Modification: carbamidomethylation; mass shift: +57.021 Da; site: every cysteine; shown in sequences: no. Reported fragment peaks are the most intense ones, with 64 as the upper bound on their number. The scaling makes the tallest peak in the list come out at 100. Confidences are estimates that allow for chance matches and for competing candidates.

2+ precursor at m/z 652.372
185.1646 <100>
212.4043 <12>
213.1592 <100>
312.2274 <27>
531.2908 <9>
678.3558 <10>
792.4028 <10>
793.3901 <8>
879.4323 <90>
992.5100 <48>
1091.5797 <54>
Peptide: LVVISNFAGVER 99%
Chemical formula: C59H98N16O17; Monoisotopic mass: 1302.7296 Da; Cleavages seen: 6 of 11; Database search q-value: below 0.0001; From protein: 1,4-alpha-glucan branching enzyme GlgB (glgB, A0A4Y4B6P6); Protein positions: 650-661
Matched peaks:
* 213.1592 = b2
* 185.1646 = a2
* 879.4323 = y8
* 1091.5797 = y10
* 992.5100 = y9
* 312.2274 = b3
* 792.4028 = y7
* 678.3558 = y6
* 531.2908 = y5

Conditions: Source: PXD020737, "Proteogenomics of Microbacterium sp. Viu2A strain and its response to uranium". The sample is from Microbacterium sp. Proteins separated briefly by SDS-PAGE, excised as polyacrylamide bands, trypsin-digested; peptides analysed by nanoLC-MS/MS on a Q Exactive HF with a 180-min gradient. Recorded for this sample: strain: Viu2A. Proteins were subjected to digestion with trypsin. Data were collected on Q Exactive HF.